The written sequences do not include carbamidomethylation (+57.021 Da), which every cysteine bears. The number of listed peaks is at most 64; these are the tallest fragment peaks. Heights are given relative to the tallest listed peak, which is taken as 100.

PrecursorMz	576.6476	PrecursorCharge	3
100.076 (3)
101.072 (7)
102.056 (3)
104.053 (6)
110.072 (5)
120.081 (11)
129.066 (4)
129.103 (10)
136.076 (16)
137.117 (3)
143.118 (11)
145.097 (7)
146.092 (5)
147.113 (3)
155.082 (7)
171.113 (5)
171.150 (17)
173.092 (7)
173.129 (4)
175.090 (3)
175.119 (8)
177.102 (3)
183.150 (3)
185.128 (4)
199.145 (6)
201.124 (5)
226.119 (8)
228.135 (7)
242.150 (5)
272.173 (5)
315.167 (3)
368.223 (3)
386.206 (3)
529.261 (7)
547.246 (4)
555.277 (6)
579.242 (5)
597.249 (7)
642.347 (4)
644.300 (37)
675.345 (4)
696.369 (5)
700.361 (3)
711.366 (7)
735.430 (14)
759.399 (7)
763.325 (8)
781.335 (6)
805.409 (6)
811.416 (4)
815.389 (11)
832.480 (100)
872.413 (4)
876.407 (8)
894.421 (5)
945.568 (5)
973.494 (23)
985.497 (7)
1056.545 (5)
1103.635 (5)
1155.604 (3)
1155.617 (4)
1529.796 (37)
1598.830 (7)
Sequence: VVSSSIVDK(+8.01)YIGESAR(+10.01)
Chance of being right: 75%
Next best: other [25%]
Precursor neutral mass: 1726.921 Da
Marked peaks:
100.076 (3) [n/a]
101.072 (7) [n/a]
102.056 (3) [imm E]
104.053 (6) [n/a]
110.072 (5) [n/a]
120.081 (11) [n/a]
129.066 (4) [n/a]
129.103 (10) [n/a]
136.076 (16) [imm Y]
137.117 (3) [n/a]
143.118 (11) [n/a]
145.097 (7) [n/a]
146.092 (5) [n/a]
147.113 (3) [n/a]
155.082 (7) [n/a]
171.113 (5) [n/a]
171.150 (17) [a2]
173.092 (7) [n/a]
173.129 (4) [n/a]
175.090 (3) [n/a]
175.119 (8) [n/a]
177.102 (3) [n/a]
183.150 (3) [n/a]
185.128 (4) [y1]
199.145 (6) [b2]
201.124 (5) [n/a]
226.119 (8) [n/a]
228.135 (7) [n/a]
242.150 (5) [n/a]
272.173 (5) [n/a]
315.167 (3) [n/a]
368.223 (3) [n/a]
386.206 (3) [n/a]
529.261 (7) [y5]
547.246 (4) [n/a]
555.277 (6) [n/a]
579.242 (5) [n/a]
597.249 (7) [n/a]
642.347 (4) [y6]
644.300 (37) [n/a]
675.345 (4) [n/a]
696.369 (5) [n/a]
700.361 (3) [n/a]
711.366 (7) [n/a]
735.430 (14) [n/a]
759.399 (7) [n/a]
763.325 (8) [n/a]
781.335 (6) [n/a]
805.409 (6) [y7]
811.416 (4) [n/a]
815.389 (11) [n/a]
832.480 (100) [n/a]
872.413 (4) [n/a]
876.407 (8) [n/a]
894.421 (5) [n/a]
945.568 (5) [n/a]
973.494 (23) [n/a]
985.497 (7) [n/a]
1056.545 (5) [y9]
1103.635 (5) [n/a]
1155.604 (3) [n/a]
1155.617 (4) [y10]
1529.796 (37) [y14]
1598.830 (7) [n/a]

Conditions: This sample is of Gallus gallus origin. Sample conditions: material: mitotic chromosome scaffold; silac mix: SMC2 on versus SMC2 off. The digesting enzyme was trypsin. Measurements were performed with LTQ Orbitrap Velos as the instrument.